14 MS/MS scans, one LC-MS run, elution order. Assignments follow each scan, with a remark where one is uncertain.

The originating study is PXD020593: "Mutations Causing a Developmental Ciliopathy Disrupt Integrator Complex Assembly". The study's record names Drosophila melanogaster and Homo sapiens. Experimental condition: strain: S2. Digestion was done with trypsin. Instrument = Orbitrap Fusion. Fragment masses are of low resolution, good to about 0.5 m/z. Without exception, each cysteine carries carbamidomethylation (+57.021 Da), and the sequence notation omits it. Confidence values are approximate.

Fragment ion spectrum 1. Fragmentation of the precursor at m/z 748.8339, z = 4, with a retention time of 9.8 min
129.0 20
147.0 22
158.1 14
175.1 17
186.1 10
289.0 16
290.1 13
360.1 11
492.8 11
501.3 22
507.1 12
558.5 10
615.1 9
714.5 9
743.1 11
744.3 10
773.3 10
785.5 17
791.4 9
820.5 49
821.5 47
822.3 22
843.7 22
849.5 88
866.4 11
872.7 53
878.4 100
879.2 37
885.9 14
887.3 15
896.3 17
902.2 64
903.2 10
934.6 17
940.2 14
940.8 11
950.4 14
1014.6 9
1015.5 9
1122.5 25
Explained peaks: 507.1 [y5], 887.3 [y8], 501.3 [y9++], 615.1 [y11++], 773.3 [y14++], 885.9 [y16++], 950.4 [y17++], 1122.5 [y20++], 820.5 [y22+++], 849.5 [y23+++], 878.4 [y24+++], 902.2 [y25+++], 289.0 [b3], 360.1 [b4], 158.1 [y1-NH3], 147.0 [a2], 791.4 [y21+++ or b22+++], 940.2 [y26+++ or b27+++]
Candidates:
  SSNASSSQSQEEKPTSQLN(+0.98)NHQDASSSR (confidence 0.60)
  SSNASSSQSQEEKPTSQLNN(+0.98)HQDASSSR (confidence 0.25)
  SSNASSSQSQEEKPTSQ(+0.98)LNNHQDASSSR (confidence 0.10)
Species: Drosophila melanogaster

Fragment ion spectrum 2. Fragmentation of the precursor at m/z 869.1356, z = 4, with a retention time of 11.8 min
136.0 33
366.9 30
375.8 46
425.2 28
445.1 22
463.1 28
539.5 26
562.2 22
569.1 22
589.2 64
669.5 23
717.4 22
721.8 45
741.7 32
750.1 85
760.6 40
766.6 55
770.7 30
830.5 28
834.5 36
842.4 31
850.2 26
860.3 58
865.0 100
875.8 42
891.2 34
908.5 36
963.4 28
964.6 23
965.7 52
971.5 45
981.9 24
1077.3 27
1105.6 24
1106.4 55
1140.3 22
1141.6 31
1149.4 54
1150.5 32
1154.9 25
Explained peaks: 463.1 [y4], 562.2 [y5], 1106.4 [y21++], 1149.4 [y22++], 875.8 [y26+++], 750.1 [b6], 375.8 [b6++], 425.2 [b7++], 963.4 [b9], 539.5 [b10++], 589.2 [b11++], 830.5 [b25+++], 971.5 [b28+++], 366.9 [b6-H2O++], 1077.3 [b10 or y20++], 865.0 [prec-H2O++++]
Candidates:
  HQQQNNVGGNVSGGAGHSN(+0.98)GNNDENTWHVQTSK (confidence 0.40)
  HQQQNNVGGNVSGGAGHSNGNN(+0.98)DENTWHVQTSK (confidence 0.10)
  HQQQNNVGGNVSGGAGHSNGNNDEN(+0.98)TWHVQTSK (confidence 0.10)
  HQQQNNVGGNVSGGAGHSNGN(+0.98)NDENTWHVQTSK (confidence 0.10)
  anything else (confidence 0.30)

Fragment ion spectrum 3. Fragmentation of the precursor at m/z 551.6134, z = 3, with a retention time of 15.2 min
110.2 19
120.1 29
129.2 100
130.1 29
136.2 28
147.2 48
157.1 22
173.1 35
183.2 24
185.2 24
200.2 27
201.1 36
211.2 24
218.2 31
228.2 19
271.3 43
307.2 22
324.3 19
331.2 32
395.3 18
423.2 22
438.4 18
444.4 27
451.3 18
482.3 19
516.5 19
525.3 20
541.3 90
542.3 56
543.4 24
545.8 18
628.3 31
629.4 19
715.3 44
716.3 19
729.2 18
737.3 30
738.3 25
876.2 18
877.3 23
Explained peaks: 147.2 [y1], 218.2 [y2], 331.2 [y3], 444.4 [y4], 541.3 [y5], 271.3 [y5++], 628.3 [y6], 715.3 [y7], 201.1 [b2], 451.3 [b4], 737.3 [b7], 129.2 [y1-H2O], 200.2 [y2-H2O], 183.2 [b2-H2O], 173.1 [a2], 423.2 [a4], 545.8 [prec-H2O+++], 716.3 [y7 isotope]
Candidates:
  AELHN(+0.98)GNSNSSPLLAK (confidence 0.65)
  AELHNGN(+0.98)SNSSPLLAK (confidence 0.30)

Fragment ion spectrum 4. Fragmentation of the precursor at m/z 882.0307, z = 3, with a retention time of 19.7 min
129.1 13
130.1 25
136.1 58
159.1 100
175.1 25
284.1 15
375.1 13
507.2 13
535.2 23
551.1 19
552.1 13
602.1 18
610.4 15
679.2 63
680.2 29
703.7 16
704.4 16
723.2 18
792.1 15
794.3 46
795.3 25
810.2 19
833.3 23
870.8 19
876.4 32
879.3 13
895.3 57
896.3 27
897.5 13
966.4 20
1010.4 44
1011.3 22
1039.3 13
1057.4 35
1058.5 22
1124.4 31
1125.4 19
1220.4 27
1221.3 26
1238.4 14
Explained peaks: 175.1 [y1], 375.1 [y3], 535.2 [y4], 679.2 [y6], 794.3 [y7], 895.3 [y8], 1010.4 [y9], 1124.4 [y10], 1238.4 [y11], 551.1 [b6], 723.2 [b8], 810.2 [b9], 1057.4 [b11], 1220.4 [b12], 879.3 [b10-H2O], 1039.3 [b11-H2O], 602.1 [b12-NH3++ or b12-H2O++], 703.7 [b13++ or y12-H2O++], 136.1 [imm(Y)], 159.1 [imm(W)], 680.2 [y6 isotope], 795.3 [y7 isotope], 896.3 [y8 isotope], 1011.3 [y9 isotope], 1058.5 [b11 isotope], 1125.4 [y10 isotope]
Candidates:
  N(+0.98)GAGLHTASSCYWNNDTDGSCTVR (confidence 0.95)
Chemical formula: C106H158N34O42S2 | Matched intensity: 76% | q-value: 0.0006 | Species: Drosophila melanogaster

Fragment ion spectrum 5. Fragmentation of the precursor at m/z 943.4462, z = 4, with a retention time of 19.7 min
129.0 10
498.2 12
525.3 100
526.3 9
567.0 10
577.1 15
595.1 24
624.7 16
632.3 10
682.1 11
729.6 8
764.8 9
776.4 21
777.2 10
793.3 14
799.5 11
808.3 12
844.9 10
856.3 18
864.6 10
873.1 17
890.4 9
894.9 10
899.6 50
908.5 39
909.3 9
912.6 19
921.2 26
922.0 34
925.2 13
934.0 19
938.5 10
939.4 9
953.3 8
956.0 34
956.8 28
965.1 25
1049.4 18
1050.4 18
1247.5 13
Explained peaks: 856.3 [y8], 953.3 [y9], 1050.4 [y10], 776.4 [y15++], 922.0 [y18++], 729.6 [b13++], 764.8 [b14++], 808.3 [b15++], 965.1 [b18++], 899.6 [b17-H2O++], 956.0 [b18-H2O++], 129.0 [a1 or y1-H2O], 908.5 [b17++ or b8-H2O]
Candidates:
  RSTNDSQHSTQSQASLSLPPPSSEPTPPAGASYMQ(+0.98)K (confidence 0.45)
  RSTNDSQHSTQSQASLSLPPPSSEPTPPAGASYMQK via the M+1 peak (confidence 0.30)
  anything else (confidence 0.25)

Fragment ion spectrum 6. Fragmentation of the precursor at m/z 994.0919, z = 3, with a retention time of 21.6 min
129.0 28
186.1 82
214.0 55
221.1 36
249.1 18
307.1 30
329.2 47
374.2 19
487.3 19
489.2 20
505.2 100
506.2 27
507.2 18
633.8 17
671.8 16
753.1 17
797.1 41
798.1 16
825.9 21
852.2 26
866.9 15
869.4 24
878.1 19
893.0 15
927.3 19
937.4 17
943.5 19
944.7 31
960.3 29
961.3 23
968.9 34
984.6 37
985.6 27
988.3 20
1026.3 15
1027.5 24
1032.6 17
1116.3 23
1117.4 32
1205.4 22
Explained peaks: 374.2 [y4], 489.2 [y5], 852.2 [y8], 487.3 [y13+++], 968.9 [y17++], 1205.4 [y21++], 214.0 [b2], 329.2 [b3], 129.0 [y1-H2O], 1026.3 [b9-H2O], 1027.5 [b9-NH3], 186.1 [a2], 988.3 [prec-H2O+++]
Candidates:
  NVDIENETECSDDYKSNDSLYN(+0.98)GGLK (confidence 0.90)
Chemical formula: C122H186N32O53S | Matched intensity: 37% | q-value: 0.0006

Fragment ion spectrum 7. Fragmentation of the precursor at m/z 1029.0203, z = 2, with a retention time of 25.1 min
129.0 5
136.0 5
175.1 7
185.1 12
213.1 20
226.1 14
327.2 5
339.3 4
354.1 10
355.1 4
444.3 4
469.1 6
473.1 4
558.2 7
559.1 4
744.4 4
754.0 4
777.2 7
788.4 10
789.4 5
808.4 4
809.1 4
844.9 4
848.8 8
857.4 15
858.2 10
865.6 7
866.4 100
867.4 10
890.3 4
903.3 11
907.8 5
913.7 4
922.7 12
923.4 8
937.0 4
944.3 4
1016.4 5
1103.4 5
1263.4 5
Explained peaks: 175.1 [y1], 558.2 [y5], 788.4 [y7], 903.3 [y8], 1016.4 [y9], 1103.4 [y10], 1263.4 [y11], 754.0 [y13++], 866.4 [y15++], 922.7 [y16++], 213.1 [b2], 857.4 [y15-H2O++], 777.2 [b7-NH3], 185.1 [a2], 789.4 [y7 isotope]
Candidates:
  IVIPQQN(+0.98)CSIDTEGNVLR (confidence 0.65)
  IVIPQ(+0.98)QNCSIDTEGNVLR (confidence 0.15)
  IVIPQQ(+0.98)NCSIDTEGNVLR (confidence 0.15)

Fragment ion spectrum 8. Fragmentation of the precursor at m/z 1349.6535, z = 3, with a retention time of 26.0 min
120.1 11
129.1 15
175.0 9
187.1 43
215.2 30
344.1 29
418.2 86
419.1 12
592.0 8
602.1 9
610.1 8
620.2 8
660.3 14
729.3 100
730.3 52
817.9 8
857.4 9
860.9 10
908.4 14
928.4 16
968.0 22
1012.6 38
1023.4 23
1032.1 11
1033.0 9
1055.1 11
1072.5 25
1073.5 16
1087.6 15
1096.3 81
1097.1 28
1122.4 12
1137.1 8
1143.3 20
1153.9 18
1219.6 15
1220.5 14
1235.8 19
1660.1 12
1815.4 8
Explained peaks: 175.0 [y1], 418.2 [y4], 729.3 [y7], 857.4 [y8], 1072.5 [y11], 1219.6 [y12], 660.3 [y13++], 860.9 [y17++], 968.0 [y20++], 1032.1 [y21++], 1096.3 [y22++], 1153.9 [y23++], 1143.3 [y32+++], 215.2 [b2], 344.1 [b3], 620.2 [b5], 908.4 [b7], 1023.4 [b8], 1122.4 [b9], 187.1 [a2], 928.4 [y9 or b15++], 120.1 [imm(F)], 419.1 [y4 isotope], 730.3 [y7 isotope], 1073.5 [y11 isotope]
Candidates:
  TIEFEKCDVDEFNLDKQGGTSSLNVFGSAKPVDTAAR via the M+1 peak (confidence 0.85)
  anything else (confidence 0.15)
Chemical formula: C174H273N47O62S | Matched intensity: 77% | Species: Drosophila melanogaster

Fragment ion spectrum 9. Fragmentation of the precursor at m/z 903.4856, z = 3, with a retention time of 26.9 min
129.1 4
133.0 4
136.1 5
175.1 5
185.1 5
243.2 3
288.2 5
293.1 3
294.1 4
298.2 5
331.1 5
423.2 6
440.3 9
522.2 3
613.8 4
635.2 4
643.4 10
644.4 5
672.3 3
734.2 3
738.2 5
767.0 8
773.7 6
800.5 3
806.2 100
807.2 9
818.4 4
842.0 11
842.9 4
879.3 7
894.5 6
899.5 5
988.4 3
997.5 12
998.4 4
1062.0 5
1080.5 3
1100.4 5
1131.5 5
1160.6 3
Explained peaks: 175.1 [y1], 243.2 [y4++], 879.3 [y8], 440.3 [y8++], 643.4 [y12++], 842.0 [y16++], 899.5 [y17++], 997.5 [y19++], 806.2 [y23+++], 293.1 [b2]
Candidates:
  YEPPVEPVN(+0.98)GIVQPPVIPPAERPGR (confidence 0.30)
  anything else (confidence 0.70)

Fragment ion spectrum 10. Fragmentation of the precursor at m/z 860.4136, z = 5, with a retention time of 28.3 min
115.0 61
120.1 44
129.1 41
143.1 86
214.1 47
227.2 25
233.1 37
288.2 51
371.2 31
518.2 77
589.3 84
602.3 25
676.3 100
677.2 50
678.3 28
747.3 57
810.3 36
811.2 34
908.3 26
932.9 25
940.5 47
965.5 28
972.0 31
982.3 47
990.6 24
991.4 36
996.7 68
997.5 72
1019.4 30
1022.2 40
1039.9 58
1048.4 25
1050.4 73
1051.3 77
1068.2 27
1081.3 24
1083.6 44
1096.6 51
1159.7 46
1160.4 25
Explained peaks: 288.2 [y2], 518.2 [y4], 589.3 [y5], 676.3 [y6], 747.3 [y7], 810.3 [y15++], 1159.7 [y21++], 1051.3 [y29+++], 1083.6 [y30+++], 143.1 [b2], 214.1 [b3], 1050.4 [b10], 1039.9 [b20++], 972.0 [b27+++], 1019.4 [b29+++], 1068.2 [b30+++], 115.0 [a2], 1096.6 [y10 or b21++], 120.1 [imm(F)], 677.2 [y6 isotope]
Candidates:
  AAALDVHENEPYN(+0.98)GALKDAPNLICTPHAAFFSDASATELR (confidence 0.65)
  AAALDVHENEPYNGALKDAPN(+0.98)LICTPHAAFFSDASATELR (confidence 0.10)
  AAALDVHEN(+0.98)EPYNGALKDAPNLICTPHAAFFSDASATELR (confidence 0.10)
  anything else (confidence 0.15)

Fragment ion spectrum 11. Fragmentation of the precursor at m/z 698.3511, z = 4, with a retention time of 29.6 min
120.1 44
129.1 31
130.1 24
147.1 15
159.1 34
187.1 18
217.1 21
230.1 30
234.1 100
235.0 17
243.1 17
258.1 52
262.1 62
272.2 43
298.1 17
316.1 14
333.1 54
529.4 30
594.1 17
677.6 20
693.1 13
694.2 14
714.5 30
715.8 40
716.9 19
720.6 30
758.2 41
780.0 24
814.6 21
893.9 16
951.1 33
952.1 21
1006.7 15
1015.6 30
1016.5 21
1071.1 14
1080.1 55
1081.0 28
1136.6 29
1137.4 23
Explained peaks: 147.1 [y1], 529.4 [y9++], 594.1 [y10++], 715.8 [y12++], 780.0 [y13++], 893.9 [y15++], 951.1 [y16++], 1015.6 [y17++], 677.6 [y17+++], 1080.1 [y18++], 1136.6 [y19++], 758.2 [y19+++], 262.1 [b2], 333.1 [b3], 129.1 [y1-H2O], 1006.7 [y17-H2O++], 1071.1 [y18-H2O++], 316.1 [b3-NH3], 234.1 [a2], 720.6 [b12-H2O++ or y18+++], 120.1 [imm(F)], 159.1 [imm(W)]
Candidates:
  NFAWIEENN(+0.98)IKPFEGPWKEELAK (confidence 0.65)
  NFAWIEEN(+0.98)NIKPFEGPWKEELAK (confidence 0.30)
Species: Drosophila melanogaster

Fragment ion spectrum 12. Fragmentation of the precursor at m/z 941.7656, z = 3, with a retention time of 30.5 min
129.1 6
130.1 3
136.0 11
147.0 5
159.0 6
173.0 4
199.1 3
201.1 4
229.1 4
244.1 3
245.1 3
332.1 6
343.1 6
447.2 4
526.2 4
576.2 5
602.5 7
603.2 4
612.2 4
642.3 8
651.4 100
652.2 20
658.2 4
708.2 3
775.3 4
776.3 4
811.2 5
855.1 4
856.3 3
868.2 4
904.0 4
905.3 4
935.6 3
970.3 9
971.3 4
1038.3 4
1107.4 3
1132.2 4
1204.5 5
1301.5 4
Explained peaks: 332.1 [y3], 447.2 [y4], 576.2 [y5], 776.3 [y7], 1107.4 [y10], 1204.5 [y11], 1301.5 [y12], 651.4 [y12++], 904.0 [y17++], 775.3 [b7], 1132.2 [b10], 136.0 [imm(Y)], 159.0 [imm(W)]
Candidates:
  SSWADEVELDYGGLPPTTETVEN(+0.98)GQK (confidence 0.98)
Chemical formula: C122H183N29O48 | Matched intensity: 54% | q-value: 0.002 | Species: Drosophila melanogaster

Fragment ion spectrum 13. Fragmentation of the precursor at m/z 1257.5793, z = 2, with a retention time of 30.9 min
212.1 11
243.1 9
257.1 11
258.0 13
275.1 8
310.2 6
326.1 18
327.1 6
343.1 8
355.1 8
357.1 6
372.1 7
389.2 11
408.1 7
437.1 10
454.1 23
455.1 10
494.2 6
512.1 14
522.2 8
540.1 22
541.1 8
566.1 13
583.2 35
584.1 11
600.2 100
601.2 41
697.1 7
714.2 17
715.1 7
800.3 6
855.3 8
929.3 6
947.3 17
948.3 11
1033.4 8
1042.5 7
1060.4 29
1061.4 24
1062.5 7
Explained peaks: 275.1 [y2], 389.2 [y3], 600.2 [y5], 714.2 [y6], 540.1 [b5], 800.3 [b7], 947.3 [b8], 1060.4 [b9], 257.1 [y2-H2O], 258.0 [y2-NH3], 372.1 [y3-NH3], 583.2 [y5-NH3], 697.1 [y6-NH3], 522.2 [b5-H2O], 929.3 [b8-H2O], 1042.5 [b9-H2O], 512.1 [a5], 541.1 [b5 isotope], 584.1 [y5-NH3 isotope], 601.2 [y5 isotope], 715.1 [y6 isotope], 948.3 [b8 isotope], 1061.4 [b9 isotope]
Candidates:
  EAMAHPYFLPIVN(+0.98)GQMNPNNQQ (confidence 0.70)
  EAMAHPYFLPIVNGQMNPN(+0.98)NQQ (confidence 0.10)
  anything else (confidence 0.20)

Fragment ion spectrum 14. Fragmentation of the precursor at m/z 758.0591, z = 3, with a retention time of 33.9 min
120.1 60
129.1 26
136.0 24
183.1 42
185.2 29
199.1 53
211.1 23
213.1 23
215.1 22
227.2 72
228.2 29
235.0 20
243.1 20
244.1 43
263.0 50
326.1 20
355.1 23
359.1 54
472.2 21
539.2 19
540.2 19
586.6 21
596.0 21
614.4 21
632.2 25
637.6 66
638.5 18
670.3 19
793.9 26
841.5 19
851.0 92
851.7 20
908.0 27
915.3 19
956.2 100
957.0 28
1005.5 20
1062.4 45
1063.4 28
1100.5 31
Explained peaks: 359.1 [y3], 472.2 [y4], 1100.5 [y9], 793.9 [y13++], 851.0 [y14++], 956.2 [y16++], 637.6 [y16+++], 1005.5 [y17++], 263.0 [b2], 915.3 [b8], 586.6 [b10++], 244.1 [y2-H2O], 235.0 [a2], 670.3 [b6-NH3 or y11-H2O++], 120.1 [imm(F)]
Candidates:
  FDVPIN(+0.98)DIEKWTNNLLPSR (confidence 0.35)
  FDVPINDIEKWTNN(+0.98)LLPSR (confidence 0.25)
  FDVPINDIEKWTN(+0.98)NLLPSR (confidence 0.25)
Species: Drosophila melanogaster